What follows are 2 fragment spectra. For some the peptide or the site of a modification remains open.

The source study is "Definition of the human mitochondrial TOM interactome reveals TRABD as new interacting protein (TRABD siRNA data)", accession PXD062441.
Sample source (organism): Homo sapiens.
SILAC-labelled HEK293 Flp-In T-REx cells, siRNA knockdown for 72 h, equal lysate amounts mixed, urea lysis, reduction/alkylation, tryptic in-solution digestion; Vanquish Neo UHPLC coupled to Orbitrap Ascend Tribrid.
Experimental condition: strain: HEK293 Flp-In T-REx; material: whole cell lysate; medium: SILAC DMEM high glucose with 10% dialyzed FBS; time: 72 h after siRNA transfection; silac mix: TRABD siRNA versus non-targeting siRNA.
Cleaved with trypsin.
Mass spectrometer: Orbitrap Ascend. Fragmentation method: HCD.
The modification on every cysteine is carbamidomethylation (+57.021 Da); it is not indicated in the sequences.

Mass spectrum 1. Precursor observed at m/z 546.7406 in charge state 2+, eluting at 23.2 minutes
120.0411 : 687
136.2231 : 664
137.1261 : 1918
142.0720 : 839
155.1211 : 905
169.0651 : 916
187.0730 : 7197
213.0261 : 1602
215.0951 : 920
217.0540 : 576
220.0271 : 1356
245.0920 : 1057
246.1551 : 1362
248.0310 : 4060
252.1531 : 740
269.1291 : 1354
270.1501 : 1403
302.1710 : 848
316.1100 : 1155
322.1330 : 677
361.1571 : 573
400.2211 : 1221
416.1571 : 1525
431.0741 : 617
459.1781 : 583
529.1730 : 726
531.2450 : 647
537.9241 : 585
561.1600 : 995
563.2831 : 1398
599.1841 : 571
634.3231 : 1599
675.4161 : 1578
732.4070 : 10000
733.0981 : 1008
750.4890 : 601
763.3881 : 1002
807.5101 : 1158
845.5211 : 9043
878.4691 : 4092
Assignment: DVDEAYMNK[+8.0142]
Conf.: good, 90%
Other candidates: none
Molecular formula: C39[13C]6H69N9[15N]2O18S
Share of listed intensity explained: 12%
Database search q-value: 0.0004
Protein match: Keratin, type II cytoskeletal 8 (KRT8, P05787)
Protein positions: 199-207
Fragment matches: 155.1211 is y1, 400.2211 is y3, 563.2831 is y4, 634.3231 is y5, 763.3881 is y6, 215.0951 is b2, 459.1781 is b4, 252.1531 is y2-NH3

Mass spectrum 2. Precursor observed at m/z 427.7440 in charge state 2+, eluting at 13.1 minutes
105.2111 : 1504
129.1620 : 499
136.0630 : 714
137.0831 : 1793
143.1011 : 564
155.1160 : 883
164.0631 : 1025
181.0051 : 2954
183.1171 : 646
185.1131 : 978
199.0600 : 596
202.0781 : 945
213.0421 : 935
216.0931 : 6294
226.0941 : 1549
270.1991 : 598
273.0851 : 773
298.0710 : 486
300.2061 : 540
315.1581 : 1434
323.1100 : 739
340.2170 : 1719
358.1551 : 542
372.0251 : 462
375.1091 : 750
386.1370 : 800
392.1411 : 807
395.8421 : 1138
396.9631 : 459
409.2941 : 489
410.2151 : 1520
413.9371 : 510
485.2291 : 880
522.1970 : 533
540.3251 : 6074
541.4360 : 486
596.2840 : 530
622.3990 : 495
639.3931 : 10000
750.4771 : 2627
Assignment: not identified